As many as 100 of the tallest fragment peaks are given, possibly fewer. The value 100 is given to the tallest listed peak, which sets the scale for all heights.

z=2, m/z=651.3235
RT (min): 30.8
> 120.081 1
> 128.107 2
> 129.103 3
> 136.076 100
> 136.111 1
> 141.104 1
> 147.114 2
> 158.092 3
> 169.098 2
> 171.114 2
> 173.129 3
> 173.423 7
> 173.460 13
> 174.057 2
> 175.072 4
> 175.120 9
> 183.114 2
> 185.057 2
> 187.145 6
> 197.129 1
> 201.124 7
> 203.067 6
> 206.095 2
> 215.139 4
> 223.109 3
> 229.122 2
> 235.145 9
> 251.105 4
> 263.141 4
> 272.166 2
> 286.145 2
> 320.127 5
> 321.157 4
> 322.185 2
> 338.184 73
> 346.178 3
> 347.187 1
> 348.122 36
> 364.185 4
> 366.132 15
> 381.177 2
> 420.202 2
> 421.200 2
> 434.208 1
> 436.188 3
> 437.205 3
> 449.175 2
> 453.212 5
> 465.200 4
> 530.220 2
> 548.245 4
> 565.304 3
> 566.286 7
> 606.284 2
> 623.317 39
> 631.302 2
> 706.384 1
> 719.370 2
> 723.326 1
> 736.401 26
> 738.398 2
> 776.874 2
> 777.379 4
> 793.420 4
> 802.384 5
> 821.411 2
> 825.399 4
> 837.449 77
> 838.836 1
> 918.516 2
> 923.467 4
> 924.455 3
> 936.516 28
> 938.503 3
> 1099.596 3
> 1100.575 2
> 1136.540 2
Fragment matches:
m/z 175.120: y1 +R
m/z 338.184: y2 +Y
m/z 453.212: y3 +D
m/z 623.317: y5 +GL
m/z 736.401: y6 +L
m/z 837.449: y7 +T
m/z 936.516: y8 +V
m/z 203.067: b2 +DS
m/z 366.132: b3 +Y
m/z 465.200: b4 +V
m/z 158.092: y1-NH3
m/z 321.157: y2-NH3
m/z 436.188: y3-NH3
m/z 606.284: y5-NH3
m/z 719.370: y6-NH3
m/z 918.516: y8-H2O
m/z 185.057: b2-H2O
m/z 348.122: b3-H2O
m/z 175.072: a2
m/z 437.205: a4
m/z 171.114: LG internal
m/z 173.129: VT-CO internal
m/z 183.114: VT-H2O internal
m/z 187.145: TL-CO internal
m/z 197.129: TL-H2O internal
m/z 201.124: VT internal
m/z 215.139: TL internal
m/z 223.109: SY-CO internal
m/z 235.145: YV-CO internal
m/z 251.105: SY internal
m/z 263.141: YV internal
m/z 136.076: Imm-Y
Putative peptide: DSYVTLGLDYR 0.99
Modified residues: none
Mass error: +1.9 ppm
Intensity explained: 80%
Bond coverage: 8 of 10
Protein match: TonB-dependent receptor plug domain protein (HMPREF0397_0113, D5RA78)
Position in protein: 323-333
Neutral mass: 1300.632 Da
Order taken from the database: D1-S2, G7-L8

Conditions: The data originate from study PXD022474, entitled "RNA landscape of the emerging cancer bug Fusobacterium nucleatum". Species of origin: Fusobacterium nucleatum subsp. nucleatum ATCC 23726. Recorded for this sample: strain: ATCC 23726. The protease here was trypsin. Fragmentation: HCD; instrument: Orbitrap Fusion.